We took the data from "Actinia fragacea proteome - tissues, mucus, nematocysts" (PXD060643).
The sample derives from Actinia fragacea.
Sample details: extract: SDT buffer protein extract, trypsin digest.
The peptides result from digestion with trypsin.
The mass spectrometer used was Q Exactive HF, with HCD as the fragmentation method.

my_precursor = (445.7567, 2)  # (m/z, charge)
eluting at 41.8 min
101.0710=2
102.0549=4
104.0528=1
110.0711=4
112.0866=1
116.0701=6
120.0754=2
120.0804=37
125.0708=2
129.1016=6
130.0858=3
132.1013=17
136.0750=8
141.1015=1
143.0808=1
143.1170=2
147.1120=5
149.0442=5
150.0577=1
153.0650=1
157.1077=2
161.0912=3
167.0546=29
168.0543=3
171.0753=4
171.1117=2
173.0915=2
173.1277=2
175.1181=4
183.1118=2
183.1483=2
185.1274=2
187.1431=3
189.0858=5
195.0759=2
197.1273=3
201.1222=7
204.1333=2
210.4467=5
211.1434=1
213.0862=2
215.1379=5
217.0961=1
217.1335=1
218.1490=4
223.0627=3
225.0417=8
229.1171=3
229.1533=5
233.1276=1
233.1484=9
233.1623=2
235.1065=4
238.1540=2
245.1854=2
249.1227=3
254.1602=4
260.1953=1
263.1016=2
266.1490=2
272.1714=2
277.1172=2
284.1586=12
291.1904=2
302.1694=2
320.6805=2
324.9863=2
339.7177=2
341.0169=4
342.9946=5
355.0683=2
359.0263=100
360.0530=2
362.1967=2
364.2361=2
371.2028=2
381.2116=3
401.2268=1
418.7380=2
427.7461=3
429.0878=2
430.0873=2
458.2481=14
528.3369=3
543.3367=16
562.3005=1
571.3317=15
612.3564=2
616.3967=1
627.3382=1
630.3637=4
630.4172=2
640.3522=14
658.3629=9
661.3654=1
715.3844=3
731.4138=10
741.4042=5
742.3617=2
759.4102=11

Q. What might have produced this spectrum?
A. RPFGISTL (0.99)

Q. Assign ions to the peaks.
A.
112.0866  R-NH3 immonium
120.0804  F immonium
132.1013  y1
215.1379  y2-H2O
233.1484  y2
254.1602  b2
302.1694  y3-H2O
320.6805  b6-H2O²⁺
371.2028  b7-H2O²⁺
401.2268  b3
458.2481  b4
543.3367  a5
571.3317  b5
630.3637  a6
640.3522  b6-H2O
658.3629  b6
731.4138  a7
741.4042  b7-H2O
759.4102  b7

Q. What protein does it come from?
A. Proteasome subunit alpha type (LOC116288513, A0A6P8HEY4, Actinia tenebrosa), residues 128 to 135.

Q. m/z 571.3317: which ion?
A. mz=571.3317; ion=b5; description=the first 5 residues (RPFGI), charge 1+

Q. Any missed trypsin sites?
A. Missed sites: 0.